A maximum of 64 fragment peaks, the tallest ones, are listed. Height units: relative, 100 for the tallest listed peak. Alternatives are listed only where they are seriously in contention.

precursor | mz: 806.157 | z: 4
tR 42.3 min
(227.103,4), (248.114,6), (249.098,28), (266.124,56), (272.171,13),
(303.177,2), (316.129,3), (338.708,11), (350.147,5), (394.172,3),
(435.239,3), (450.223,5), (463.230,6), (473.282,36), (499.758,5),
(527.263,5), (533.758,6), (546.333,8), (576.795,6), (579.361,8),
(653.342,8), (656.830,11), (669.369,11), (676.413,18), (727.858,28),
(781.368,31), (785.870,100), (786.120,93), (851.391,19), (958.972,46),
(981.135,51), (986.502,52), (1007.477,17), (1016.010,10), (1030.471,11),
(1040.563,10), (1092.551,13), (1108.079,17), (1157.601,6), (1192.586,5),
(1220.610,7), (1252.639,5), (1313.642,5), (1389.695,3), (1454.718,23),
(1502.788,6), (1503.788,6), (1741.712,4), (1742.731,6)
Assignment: HQPESESLVGKIPDHLPHQSASHSVTTFR (prob. 90%)
Formula: C140H217N43O45; Monoisotopic mass: 3220.6014 Da; Matched intensity: 33%; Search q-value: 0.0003; Protein match: Probable JmjC domain-containing histone demethylation protein 2C (Jmjd1c, Q69ZK6); Protein positions: 963-991; Species: Mus musculus; Order taken from the database: H1-Q2, P3-L8, G10-K11, P13-L16, P17-H18, S20-R29
Explained peaks: 248.114 (b2-H2O+); 249.098 (b2-NH3+); 266.124 (b2+); 303.177 (y5-H2O++); 350.147 (internal PDH); 463.230 (internal IPDH); 653.342 (b12++); 727.858 (y13++); 958.972 (y17++); 1007.477 (b9+); 1092.551 (y10+); 1108.079 (y20++); 1157.601 (y21++); 1192.586 (b11+); 1220.610 (y11+); 1454.718 (y13+)

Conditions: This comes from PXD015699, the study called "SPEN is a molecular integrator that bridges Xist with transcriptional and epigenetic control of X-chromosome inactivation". Sampled organism(s): Mus musculus. The sample: material: nuclear extract; extract: GFP-trap immunoprecipitate. Digestion of the proteins employed trypsin. These are HCD spectra acquired on Q Exactive HF-X.